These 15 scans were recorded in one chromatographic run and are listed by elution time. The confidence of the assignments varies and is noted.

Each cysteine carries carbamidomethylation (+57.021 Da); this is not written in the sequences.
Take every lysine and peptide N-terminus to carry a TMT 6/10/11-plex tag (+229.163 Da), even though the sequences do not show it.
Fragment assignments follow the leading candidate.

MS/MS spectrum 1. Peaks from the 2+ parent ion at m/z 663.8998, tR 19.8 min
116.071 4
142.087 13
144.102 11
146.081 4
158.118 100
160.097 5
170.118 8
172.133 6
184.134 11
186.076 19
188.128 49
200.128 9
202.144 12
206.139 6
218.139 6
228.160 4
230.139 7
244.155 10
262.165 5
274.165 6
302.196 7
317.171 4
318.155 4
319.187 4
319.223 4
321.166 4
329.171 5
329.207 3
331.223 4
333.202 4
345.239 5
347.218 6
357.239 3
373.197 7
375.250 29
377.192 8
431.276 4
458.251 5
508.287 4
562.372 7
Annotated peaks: no assignments
Possible peptides: none found

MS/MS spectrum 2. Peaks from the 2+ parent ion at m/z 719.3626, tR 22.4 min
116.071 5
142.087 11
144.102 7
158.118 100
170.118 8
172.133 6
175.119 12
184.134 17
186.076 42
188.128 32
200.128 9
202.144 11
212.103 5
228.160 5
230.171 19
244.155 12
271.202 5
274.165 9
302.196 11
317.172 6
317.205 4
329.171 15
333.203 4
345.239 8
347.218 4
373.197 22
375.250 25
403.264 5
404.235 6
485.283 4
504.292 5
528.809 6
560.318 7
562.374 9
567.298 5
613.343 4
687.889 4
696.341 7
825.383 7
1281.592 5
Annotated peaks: tag ion at 230.171, y1 at 175.119, b4 at 696.341, b5 at 825.383, b2 at 404.235, b3 at 567.298, y5 at 613.343, y4 at 485.283, b1 at 317.205
Possible peptides:
  SSYEEQPNVR (90%)

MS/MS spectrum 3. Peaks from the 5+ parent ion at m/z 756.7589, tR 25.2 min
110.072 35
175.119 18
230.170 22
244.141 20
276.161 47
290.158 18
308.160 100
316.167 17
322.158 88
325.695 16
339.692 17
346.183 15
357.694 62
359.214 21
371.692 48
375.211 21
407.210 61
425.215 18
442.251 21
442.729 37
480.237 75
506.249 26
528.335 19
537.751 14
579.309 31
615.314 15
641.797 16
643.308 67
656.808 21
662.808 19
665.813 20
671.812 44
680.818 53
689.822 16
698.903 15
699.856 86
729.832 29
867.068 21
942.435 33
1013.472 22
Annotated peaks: b3 2+ at 322.158, y9 2+ at 480.237, b3 at 643.308, b5 2+ at 407.210, b4 2+ at 371.692, b6 2+ at 442.729, imm(H) at 110.072, y27 3+ at 942.435, b3-CH4SO at 579.309, y14 2+ at 729.832, b2 at 506.249, tag ion at 230.170, y30 3+ at 1013.472, y25 3+ at 867.068, b2-CH4SO at 442.251, b1 at 359.214, y1 at 175.119, y5 2+ at 316.167, a3 at 615.314, y3 at 346.183, y10 2+ at 537.751
Possible peptides:
  EM[Oxidation]HVAAAPEANARPSEIAACPASEDAAGEREGNR (90%)

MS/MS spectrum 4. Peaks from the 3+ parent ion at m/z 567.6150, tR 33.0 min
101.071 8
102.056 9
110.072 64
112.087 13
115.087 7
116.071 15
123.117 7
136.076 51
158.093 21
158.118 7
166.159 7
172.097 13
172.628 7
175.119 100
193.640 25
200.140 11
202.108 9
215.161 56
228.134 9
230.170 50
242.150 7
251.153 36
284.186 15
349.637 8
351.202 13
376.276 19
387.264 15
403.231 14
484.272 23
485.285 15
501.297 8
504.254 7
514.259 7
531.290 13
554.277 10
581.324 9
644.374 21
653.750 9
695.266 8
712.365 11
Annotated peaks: y1 at 175.119, imm(Y) at 136.076, tag ion at 230.170, b2 2+ at 251.153, b1 2+ at 193.640, b2-NH3 at 484.272, y1-NH3 at 158.093, y3 at 403.231, imm(R-NH3) at 112.087, b4-NH3 at 712.365, b3-NH3 at 581.324, imm(E) at 102.056, b2 at 501.297, b2-H2O 2+ at 242.150
Possible peptides:
  RDPMYNEYLDR (90%)

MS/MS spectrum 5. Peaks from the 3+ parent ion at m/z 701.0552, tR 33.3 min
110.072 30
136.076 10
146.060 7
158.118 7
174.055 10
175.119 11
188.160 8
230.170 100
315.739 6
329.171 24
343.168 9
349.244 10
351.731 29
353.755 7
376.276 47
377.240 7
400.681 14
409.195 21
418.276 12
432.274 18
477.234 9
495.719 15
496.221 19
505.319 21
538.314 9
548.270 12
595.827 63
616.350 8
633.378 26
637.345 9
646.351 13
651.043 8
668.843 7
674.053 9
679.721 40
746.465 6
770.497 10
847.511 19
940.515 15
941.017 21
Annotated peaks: tag ion at 230.170, y1 at 376.276, p-CH4SO 3+ at 679.721, y3 at 633.378, y2 at 505.319, y5 at 847.511, b3 2+ at 432.274, a1 at 349.244, y3-NH3 at 616.350, b1 at 377.240, y4 at 746.465
Possible peptides:
  FKEM[Oxidation]EDTIQEK (98%)

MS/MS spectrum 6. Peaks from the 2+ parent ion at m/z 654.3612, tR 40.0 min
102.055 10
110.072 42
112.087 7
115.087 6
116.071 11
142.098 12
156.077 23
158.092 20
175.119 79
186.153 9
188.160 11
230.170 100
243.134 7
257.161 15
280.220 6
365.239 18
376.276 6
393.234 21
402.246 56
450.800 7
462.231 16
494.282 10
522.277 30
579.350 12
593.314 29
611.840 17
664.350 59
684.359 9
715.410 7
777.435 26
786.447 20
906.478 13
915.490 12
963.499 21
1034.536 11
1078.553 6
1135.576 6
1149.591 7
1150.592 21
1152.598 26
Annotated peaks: tag ion at 230.170, y1 at 175.119, b4 at 664.350, y4 at 402.246, b2 at 522.277, b3 at 593.314, b5 at 777.435, b1 at 393.234, b7 at 963.499, y8 at 786.447, y1-NH3 at 158.092, a1 at 365.239, y2-NH3 at 257.161, b6 at 906.478, y9 at 915.490, b8 at 1034.536, a2 at 494.282, imm(E) at 102.055, y7 at 715.410, imm(R-NH3) at 112.087, int(LE) at 243.134
Possible peptides:
  YEAALEGAVR (99%)

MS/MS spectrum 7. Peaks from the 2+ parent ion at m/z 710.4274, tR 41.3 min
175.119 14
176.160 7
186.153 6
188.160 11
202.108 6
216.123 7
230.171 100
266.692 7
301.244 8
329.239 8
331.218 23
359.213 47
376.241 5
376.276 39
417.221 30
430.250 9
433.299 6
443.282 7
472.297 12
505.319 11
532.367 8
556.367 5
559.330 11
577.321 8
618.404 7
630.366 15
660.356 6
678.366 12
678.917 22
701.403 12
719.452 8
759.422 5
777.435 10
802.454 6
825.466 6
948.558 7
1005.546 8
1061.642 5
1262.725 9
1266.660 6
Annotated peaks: tag ion at 230.171, b1 at 359.213, y1 at 376.276, a1 at 331.218, b4 at 630.366, b2 at 472.297, b5 at 701.403, b3 at 559.330, y2 at 505.319, y4 at 719.452, y3 at 618.404, y7 at 948.558, b6 at 802.454, y8 at 1061.642
Possible peptides:
  ELSAATLEK (99%)
Apparently also in the isolation window: EAFTVIDQNR, charge 2, m/z 711.38; its peaks: y1 at 175.119, y3 at 417.221, b2 at 430.250, b3 at 577.321, b4 at 678.366, b5 at 777.435, b7 at 1005.546

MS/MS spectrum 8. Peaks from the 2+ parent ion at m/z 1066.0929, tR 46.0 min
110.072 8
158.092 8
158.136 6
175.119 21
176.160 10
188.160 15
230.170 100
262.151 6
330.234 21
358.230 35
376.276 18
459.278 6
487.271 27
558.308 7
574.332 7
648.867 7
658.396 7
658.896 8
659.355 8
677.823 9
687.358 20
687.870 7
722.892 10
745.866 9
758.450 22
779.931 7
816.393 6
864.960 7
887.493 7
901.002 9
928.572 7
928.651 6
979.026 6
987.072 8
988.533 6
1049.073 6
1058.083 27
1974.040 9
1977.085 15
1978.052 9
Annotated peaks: tag ion at 230.170, b1 at 358.230, b2 at 487.271, y7 at 758.450, y1 at 175.119, a1 at 330.234, b4 at 687.358, b9 2+ at 722.892, y1-NH3 at 158.092, y10 2+ iso1 at 658.896, a4 at 659.355, y5 at 574.332, b3 at 558.308, y8 at 887.493, y10 2+ at 658.396, b14 2+ at 979.026, b5 at 816.393, a2 at 459.278, y2 at 262.151
Possible peptides:
  QEAEEAKEALLQASR (99%)

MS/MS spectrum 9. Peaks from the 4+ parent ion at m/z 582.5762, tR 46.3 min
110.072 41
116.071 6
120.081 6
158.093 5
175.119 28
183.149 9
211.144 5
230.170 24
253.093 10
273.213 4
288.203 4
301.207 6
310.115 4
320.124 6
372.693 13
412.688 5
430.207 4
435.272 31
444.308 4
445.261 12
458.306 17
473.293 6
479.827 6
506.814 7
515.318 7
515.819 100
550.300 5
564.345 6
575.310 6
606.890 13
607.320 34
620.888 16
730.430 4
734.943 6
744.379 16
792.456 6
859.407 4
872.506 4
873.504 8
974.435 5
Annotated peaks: b6 2+ at 515.819, imm(H) at 110.072, y5 at 607.320, y3 at 435.272, y1 at 175.119, tag ion at 230.170, b5 2+ at 458.306, y6 at 744.379, b8 2+ at 620.888, y6 2+ at 372.693, b3 at 445.261, int(DH) at 253.093, int(PL-CO) at 183.149, b6-H2O 2+ at 506.814, b11 2+ at 792.456, imm(F) at 120.081, int(KD) at 473.293, b10 2+ at 734.943, b1 at 301.207, b7 2+ at 564.345, int(GDF) at 320.124, y4 at 550.300, y1-NH3 at 158.093, int(PL) at 211.144, y8 at 974.435, y7 at 859.407, y2 at 288.203, int(DHG) at 310.115, a1 at 273.213, y7 2+ at 430.207
Possible peptides:
  AGSLKDPLLDDHGDFIR (99%)

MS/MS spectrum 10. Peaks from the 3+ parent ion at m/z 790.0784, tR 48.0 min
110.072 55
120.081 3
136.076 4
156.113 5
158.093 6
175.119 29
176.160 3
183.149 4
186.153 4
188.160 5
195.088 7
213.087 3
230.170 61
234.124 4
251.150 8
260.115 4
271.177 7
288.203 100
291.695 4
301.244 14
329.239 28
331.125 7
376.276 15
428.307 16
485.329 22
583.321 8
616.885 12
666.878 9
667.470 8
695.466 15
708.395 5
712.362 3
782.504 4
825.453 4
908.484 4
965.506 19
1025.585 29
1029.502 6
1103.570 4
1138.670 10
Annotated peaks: y2 at 288.203, tag ion at 230.170, imm(H) at 110.072, y1 at 175.119, b9 at 1025.585, b1 at 329.239, b3 at 485.329, b2 at 428.307, b5 at 695.466, a1 at 301.244, b10 at 1138.670, b12 2+ at 666.878, y5-CH4SO at 583.321, a5 at 667.470, int(LH) at 251.150, int(HG) at 195.088, y2-NH3 at 271.177, int(SGAD) at 331.125, y1-NH3 at 158.093, y9-CH4SO at 1029.502, b6 at 782.504, y7-CH4SO at 825.453, int(PD) at 213.087, y6-CH4SO at 712.362
Possible peptides:
  VVGPISGADLHGM[Oxidation]LEM[Oxidation]PDLR (99%)

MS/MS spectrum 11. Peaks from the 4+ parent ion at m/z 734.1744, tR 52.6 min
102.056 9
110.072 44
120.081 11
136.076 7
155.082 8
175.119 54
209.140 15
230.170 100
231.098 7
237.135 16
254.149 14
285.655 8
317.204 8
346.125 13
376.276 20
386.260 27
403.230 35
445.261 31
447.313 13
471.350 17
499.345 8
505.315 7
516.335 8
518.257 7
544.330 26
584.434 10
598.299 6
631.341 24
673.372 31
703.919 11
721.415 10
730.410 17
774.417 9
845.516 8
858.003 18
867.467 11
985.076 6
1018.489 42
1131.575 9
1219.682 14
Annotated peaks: tag ion at 230.170, y1 at 175.119, imm(H) at 110.072, b7 at 1018.489, y3 at 403.230, b2 at 445.261, b4 at 673.372, b3 at 544.330, y5 at 631.341, b11 2+ at 858.003, int(LK) at 471.350, y6 at 730.410, int(VH) at 237.135, int(VH-CO) at 209.140, y11 at 1219.682, int(PGV) at 254.149, int(TED) at 346.125, y7 at 867.467, int(ILK) at 584.434, imm(E) at 102.056, b8 at 1131.575, b5 at 774.417, int(PG) at 155.082, b1 at 317.204, y13 2+ at 845.516, a3 at 516.335, y4 at 518.257, int(ET) at 231.098
Possible peptides:
  SQVETEDLILKPGVVHVIDIDR (99%)

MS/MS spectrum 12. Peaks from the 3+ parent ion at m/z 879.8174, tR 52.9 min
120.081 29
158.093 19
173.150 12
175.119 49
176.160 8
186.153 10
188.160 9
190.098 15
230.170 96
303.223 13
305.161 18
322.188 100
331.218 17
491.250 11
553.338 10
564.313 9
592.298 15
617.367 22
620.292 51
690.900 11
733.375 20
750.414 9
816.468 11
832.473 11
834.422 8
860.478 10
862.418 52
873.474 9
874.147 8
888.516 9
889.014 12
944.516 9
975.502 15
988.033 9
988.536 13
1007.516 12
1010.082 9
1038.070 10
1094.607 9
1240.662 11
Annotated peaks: y2 at 322.188, tag ion at 230.170, b5 at 862.418, b3 at 620.292, y1 at 175.119, imm(F) at 120.081, b4 at 733.375, y1-NH3 at 158.093, y2-NH3 at 305.161, b1 at 331.218, b6 at 975.502, a3 at 592.298, b13 2+ iso1 at 988.536, a1 at 303.223, y13 2+ iso1 at 889.014, y8 at 1007.516, b2 at 491.250, y6 at 750.414, b13 2+ at 988.033, b12 2+ at 944.516, y4 at 564.313, y13 2+ at 888.516, p-NH3 3+ at 874.147, a5 at 834.422
Possible peptides:
  TCEIEIGQLKEQSVLEFR (99%)

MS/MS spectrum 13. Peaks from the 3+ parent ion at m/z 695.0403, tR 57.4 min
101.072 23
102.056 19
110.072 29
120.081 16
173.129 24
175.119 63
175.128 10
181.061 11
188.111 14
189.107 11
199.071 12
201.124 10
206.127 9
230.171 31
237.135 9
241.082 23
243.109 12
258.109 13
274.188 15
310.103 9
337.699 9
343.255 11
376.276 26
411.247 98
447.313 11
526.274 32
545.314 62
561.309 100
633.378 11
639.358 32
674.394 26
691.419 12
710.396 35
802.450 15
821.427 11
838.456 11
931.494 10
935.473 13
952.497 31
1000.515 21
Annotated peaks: no assignments
Possible peptides: unidentified

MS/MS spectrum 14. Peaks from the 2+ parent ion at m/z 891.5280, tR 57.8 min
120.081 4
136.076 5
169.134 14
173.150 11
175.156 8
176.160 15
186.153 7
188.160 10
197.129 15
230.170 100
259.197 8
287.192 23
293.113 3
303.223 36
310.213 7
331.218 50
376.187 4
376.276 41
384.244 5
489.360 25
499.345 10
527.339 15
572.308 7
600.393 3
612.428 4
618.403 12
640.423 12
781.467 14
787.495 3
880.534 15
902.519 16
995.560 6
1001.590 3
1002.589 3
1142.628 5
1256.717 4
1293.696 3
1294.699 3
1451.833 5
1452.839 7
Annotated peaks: tag ion at 230.170, b1 at 331.218, y1 at 376.276, a1 at 303.223, y2 at 489.360, b6 at 902.519, int(PV) at 197.129, b3 at 527.339, y5 at 880.534, y4 at 781.467, int(PV-CO) at 169.134, y3 at 618.403, b4 at 640.423, a3 at 499.345, int(PVL) at 310.213, int(PVLFD) at 572.308, y10 iso1 at 1452.839, y6 at 995.560, y10 at 1451.833, imm(Y) at 136.076, y7 at 1142.628, imm(F) at 120.081, int(LFD) at 376.187, a4 at 612.428, y3-H2O at 600.393, b7 iso1 at 1002.589, b9 iso1 at 1294.699, b7 at 1001.590, b5 at 787.495, int(YE) at 293.113, b9 at 1293.696
Possible peptides:
  TPVLFDVYEIK (99%)

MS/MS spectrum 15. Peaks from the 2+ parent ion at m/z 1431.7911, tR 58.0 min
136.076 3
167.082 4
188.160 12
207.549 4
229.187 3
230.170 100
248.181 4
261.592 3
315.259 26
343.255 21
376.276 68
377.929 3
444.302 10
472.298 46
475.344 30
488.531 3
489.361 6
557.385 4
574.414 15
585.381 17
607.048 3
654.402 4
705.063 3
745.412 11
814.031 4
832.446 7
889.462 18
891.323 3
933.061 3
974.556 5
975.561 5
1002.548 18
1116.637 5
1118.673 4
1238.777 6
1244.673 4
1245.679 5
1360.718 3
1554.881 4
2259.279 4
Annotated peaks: tag ion at 230.170, y1 at 376.276, b2 at 472.298, y2 at 475.344, a1 at 315.259, b1 at 343.255, b6 at 889.462, b7 at 1002.548, b3 at 585.381, y3 at 574.414, b4 at 745.412, a2 at 444.302, b5 at 832.446, a7 iso1 at 975.561, b9 iso1 at 1245.679, a7 at 974.556, b9 at 1244.673, a3 at 557.385, y8 at 1118.673
Possible peptides:
  IELCSGLLEGGTTPSM[Oxidation]GVLQVVK (99%)

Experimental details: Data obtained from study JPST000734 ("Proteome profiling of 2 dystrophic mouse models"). Source organism: Mus musculus. The sample: strain: C57BL/6 background; material: tibialis anterior muscle; health: mixed: healthy and Duchenne muscular dystrophy models; time: 16 weeks of age; multiplexed genotypes: wild type, mdx, mdx52 (3 mice each); fraction: IEF fraction 48. Digestion was done with trypsin. Fragmentation was carried out by HCD, with Q Exactive as the instrument.